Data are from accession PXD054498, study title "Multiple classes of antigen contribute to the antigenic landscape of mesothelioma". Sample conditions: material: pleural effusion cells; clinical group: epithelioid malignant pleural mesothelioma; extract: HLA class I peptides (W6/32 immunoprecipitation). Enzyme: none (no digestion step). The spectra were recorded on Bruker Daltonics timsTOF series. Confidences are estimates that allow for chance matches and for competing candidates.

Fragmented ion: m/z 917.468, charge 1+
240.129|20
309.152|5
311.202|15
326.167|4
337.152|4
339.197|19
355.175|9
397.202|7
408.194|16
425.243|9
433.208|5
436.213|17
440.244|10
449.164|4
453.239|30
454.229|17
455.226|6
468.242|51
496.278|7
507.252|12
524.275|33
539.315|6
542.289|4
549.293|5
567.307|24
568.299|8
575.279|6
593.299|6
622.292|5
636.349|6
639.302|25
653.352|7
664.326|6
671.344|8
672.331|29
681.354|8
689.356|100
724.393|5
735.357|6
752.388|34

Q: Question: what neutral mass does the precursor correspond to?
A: A neutral mass of 916.461 Da follows from (m/z − 1.00728) × 1.

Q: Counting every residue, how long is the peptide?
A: A total of 9 residues.

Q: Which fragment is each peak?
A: 689.356 [y7], 326.167 [b3], 397.202 [b4], 468.242 [b5], 567.307 [b6], 681.354 [b7], 752.388 [b8], 433.208 [y4-NH3], 575.279 [y6-NH3], 672.331 [y7-NH3], 549.293 [b6-H2O], 664.326 [b7-NH3], 735.357 [b8-NH3], 440.244 [a5], 539.315 [a6], 653.352 [a7], 724.393 [a8], 240.129 [int. PAA], 339.197 [int. PAAV], 453.239 [int. PAAVN], 524.275 [int. PAAVNA]

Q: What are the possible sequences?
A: DIPAAVNAF (prob. 99%)